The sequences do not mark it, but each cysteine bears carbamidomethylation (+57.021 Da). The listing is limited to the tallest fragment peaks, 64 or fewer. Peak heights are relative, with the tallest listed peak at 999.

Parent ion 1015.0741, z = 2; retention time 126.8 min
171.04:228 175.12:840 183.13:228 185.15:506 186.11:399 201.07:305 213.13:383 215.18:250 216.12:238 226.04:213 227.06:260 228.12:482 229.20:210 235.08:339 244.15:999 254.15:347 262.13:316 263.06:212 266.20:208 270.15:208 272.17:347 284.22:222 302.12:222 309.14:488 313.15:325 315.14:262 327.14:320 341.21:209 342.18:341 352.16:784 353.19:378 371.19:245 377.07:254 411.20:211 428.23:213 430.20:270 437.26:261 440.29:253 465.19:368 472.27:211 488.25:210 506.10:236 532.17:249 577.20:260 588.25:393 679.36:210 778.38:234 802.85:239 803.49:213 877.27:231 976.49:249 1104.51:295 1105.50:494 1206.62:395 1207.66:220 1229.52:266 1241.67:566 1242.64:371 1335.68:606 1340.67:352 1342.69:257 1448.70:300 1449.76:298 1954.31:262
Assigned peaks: 175.12 y1; 262.13 y2; 588.25 y6; 1105.50 y11; 1206.62 y12; 1335.68 y13; 1448.70 y14; 802.85 y15(2+); 213.13 b2; 1229.52 b11; 1342.69 b12; 244.15 y2-H2O; 428.23 y4-H2O; 185.15 a2; 1207.66 y12 isotope; 1449.76 y14 isotope
Likeliest peptide: VLPDRIETGTFLVAAAISR
Chance of being right: 99%
Mods: none | Monoisotopic mass: 2028.1368 Da | Matched intensity: 32% | Backbone bonds with an ion: 11 of 18 | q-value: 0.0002 | From protein: UDP-N-acetylglucosamine 1-carboxyvinyltransferase (murA, Q8X9J9) | Precursor neutral mass: 2028.134 Da | Order not shown by the fragments: V1-L2, P3-D4, G9-F11, A14-I17

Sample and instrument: The analysed material came from Escherichia coli. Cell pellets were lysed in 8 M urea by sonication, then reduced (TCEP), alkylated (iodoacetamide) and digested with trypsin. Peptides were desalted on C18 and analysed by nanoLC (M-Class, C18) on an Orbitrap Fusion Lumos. Conditions of this sample: material: cells. The protein sample was treated with trypsin for digestion. Note that the instrument was Orbitrap Fusion Lumos. Fragment m/z values are accurate only to about 0.5.